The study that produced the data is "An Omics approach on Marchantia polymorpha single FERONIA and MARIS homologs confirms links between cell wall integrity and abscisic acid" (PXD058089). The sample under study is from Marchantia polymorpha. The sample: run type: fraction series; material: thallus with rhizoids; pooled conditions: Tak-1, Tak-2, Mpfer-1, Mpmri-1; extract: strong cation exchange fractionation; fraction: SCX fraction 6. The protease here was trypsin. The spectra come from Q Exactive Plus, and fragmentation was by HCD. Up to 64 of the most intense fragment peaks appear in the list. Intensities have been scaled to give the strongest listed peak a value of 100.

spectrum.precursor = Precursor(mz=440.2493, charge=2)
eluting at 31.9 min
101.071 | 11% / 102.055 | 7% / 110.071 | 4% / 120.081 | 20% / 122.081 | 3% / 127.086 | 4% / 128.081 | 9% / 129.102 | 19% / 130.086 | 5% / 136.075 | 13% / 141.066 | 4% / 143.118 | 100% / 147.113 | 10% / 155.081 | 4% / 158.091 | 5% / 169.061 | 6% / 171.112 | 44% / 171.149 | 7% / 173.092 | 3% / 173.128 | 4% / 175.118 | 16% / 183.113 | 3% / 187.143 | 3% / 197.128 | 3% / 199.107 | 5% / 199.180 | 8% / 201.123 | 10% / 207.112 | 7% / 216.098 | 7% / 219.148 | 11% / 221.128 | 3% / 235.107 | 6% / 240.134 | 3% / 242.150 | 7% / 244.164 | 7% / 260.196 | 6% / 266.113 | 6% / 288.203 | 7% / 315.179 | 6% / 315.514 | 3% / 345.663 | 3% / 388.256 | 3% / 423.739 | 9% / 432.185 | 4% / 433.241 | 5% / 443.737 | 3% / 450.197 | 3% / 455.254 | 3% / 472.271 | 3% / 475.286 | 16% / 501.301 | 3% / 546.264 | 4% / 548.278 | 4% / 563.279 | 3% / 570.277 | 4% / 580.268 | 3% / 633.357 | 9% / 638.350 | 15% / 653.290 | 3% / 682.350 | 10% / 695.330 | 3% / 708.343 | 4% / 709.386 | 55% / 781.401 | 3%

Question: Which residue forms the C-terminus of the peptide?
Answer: Lysine, written K.

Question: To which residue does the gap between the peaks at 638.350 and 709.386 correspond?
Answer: Between the peaks lies a gap of 71.036, matching alanine (A), for which the residue mass is 71.037.

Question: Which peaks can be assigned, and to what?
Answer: 147.113 [y1 +K]; 260.196 [y2 +L]; 388.256 [y3 +Q]; 475.286 [y4 +S]; 638.350 [y5 +Y]; 709.386 [y6 +A]; 171.112 [b2 +AV]; 242.150 [b3 +A]; 129.102 [y1-H2O]; 130.086 [y1-NH3]; 143.118 [a2]; 207.112 [AY-CO internal]; 216.098 [SQ internal]; 235.107 [AY internal]; 450.197 [AYSQ internal]; 101.071 [immonium Q]; 136.075 [immonium Y]

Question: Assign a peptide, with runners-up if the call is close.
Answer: AVAYSQLK
How sure: 99%

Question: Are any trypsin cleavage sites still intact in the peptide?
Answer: None present.

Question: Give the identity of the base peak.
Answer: At m/z 143.118 the ion is a2, which denotes the first 2 residues (AV), charge 1+, minus CO.

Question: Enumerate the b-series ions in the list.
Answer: b2 and b3.